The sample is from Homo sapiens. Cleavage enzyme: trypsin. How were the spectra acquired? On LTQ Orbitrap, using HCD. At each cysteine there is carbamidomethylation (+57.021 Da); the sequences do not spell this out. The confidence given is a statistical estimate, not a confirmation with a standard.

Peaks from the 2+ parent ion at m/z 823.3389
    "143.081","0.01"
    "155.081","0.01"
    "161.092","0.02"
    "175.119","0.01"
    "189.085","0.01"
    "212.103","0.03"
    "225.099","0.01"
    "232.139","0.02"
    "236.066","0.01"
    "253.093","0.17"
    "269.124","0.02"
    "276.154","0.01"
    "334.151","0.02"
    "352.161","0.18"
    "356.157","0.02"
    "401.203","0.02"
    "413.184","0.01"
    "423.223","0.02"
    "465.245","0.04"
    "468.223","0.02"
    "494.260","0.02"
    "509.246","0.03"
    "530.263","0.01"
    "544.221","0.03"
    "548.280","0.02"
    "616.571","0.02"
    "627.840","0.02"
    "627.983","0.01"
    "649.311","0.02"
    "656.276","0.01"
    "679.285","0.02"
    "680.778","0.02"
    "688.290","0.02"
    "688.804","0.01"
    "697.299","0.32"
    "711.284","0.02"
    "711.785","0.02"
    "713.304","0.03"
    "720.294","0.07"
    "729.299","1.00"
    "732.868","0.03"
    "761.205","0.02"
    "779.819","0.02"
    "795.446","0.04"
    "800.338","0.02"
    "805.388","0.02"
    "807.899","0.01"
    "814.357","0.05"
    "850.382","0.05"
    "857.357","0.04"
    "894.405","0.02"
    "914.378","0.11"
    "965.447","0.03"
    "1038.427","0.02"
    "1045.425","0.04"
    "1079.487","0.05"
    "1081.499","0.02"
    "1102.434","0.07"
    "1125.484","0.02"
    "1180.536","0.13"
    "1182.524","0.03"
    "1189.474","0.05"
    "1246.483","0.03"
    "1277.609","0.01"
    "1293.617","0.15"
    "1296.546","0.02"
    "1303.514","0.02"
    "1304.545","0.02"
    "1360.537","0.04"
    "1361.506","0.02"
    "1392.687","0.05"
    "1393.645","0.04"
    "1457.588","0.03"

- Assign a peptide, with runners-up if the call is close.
  1. STPGGGSGMGGSGM[+15.9949]GGYGR | 0.99

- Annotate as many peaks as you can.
  155.081 → int(PG)
161.092 → a2
175.119 → y1
189.085 → b2
212.103 → int(PGG)
232.139 → y2
269.124 → int(PGGG)
356.157 → int(PGGGS)
509.246 → y5
656.276 → y6
680.778 → y16(2+)
697.299 → y17-CH4SO(2+)
713.304 → y7
720.294 → y17-H2O(2+)
729.299 → y17(2+)
779.819 → y18(2+)
800.338 → y8
850.382 → y10-CH4SO
857.357 → y9
914.378 → y10
1045.425 → y11
1102.434 → y12
1189.474 → y13
1246.483 → y14
1296.546 → y16-CH4SO
1303.514 → y15
1360.537 → y16
1457.588 → y17

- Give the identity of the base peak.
  You are looking at y17(2+) at m/z 729.299, which corresponds to the last 17 residues (PGGGSGMGGSGMGGYGR), charge 2+.

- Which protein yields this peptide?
  Heterogeneous nuclear ribonucleoprotein H3 (HNRNPH3, P31942), residues 269 to 287.

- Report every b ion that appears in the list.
  b2.